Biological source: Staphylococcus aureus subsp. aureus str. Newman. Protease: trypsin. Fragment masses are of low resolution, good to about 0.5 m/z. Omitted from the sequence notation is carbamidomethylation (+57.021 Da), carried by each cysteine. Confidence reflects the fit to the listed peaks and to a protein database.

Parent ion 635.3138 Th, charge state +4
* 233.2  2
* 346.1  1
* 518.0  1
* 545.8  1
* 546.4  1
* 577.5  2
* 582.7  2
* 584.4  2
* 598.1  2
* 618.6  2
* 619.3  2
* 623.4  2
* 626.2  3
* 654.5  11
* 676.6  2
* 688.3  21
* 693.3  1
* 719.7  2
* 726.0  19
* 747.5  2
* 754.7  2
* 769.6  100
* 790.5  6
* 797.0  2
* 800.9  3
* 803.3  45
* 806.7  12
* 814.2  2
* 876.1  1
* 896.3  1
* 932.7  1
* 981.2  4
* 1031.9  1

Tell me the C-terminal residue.
The residue is arginine (R).

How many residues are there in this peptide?
Its length is 21 residues.

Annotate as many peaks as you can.
754.7 -> y12²⁺, 981.2 -> y16²⁺, 654.5 -> y16³⁺, 726.0 -> y18³⁺, 769.6 -> y19³⁺, 803.3 -> y20³⁺, 233.2 -> b2, 790.5 -> y6-H2O

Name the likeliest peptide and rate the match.
1. MTMITPIDKNDDELLNSFERR (99%)

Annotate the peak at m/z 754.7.
The ion y12²⁺ gives the peak at m/z 754.7; it corresponds to the last 12 residues (NDDELLNSFERR), charge 2+.

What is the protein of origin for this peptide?
Lipid II:glycine glycyltransferase (femX, P0C1Q0), residues 146 to 166 (not unique: other genes encoding it, 2).

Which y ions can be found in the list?
y12, y16, y18, y19 and y20.

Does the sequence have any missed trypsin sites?
The enzyme failed to cut after K9 and R20, giving a count of 2.